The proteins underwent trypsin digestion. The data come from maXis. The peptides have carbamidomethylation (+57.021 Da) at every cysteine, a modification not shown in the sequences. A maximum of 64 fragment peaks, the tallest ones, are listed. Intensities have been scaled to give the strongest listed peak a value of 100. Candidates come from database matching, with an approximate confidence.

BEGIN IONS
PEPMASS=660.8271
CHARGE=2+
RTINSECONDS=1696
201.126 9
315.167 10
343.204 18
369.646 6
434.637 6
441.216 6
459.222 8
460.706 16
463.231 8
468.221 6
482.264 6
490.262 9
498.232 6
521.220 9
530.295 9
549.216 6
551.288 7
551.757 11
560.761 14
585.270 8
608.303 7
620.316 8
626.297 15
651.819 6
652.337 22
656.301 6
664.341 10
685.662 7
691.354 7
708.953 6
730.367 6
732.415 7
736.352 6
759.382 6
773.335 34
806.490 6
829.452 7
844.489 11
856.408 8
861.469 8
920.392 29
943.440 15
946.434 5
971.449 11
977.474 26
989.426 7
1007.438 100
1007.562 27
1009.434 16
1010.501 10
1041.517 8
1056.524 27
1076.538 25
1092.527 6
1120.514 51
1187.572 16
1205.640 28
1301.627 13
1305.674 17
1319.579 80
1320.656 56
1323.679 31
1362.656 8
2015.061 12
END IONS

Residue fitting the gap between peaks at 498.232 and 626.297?
The step is 128.065; glutamine (Q) has residue mass 128.059 and matches it.

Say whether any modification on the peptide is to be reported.
Yes, this peptide has oxidation on M6.

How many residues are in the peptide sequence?
11 amino acid residues.

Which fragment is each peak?
441.216 = y3+; 498.232 = y4+; 626.297 = y5+; 773.335 = y6+; 920.392 = y7+; 460.706 = y7++; 1007.438 = y8+; 1120.514 = y9+; 560.761 = y9++; 201.126 = b2+; 943.440 = y8-CH4SO+; 989.426 = y8-H2O+; 1056.524 = y9-CH4SO+; 551.757 = y9-H2O++; 608.303 = y10-H2O++; 530.295 = b5-H2O+; 651.819 = parent-H2O++

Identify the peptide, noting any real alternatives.
SLLSFM(ox)QGYMK (confidence 90%)

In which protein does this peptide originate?
Apolipoprotein C-III (APOC3, P02656), residues 27 to 37.

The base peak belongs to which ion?
m/z 1007.438 represents y8+, namely the last 8 residues (SFMQGYMK), charge 1+.

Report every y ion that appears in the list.
y3, y4, y5, y6, y7, y8 and y9.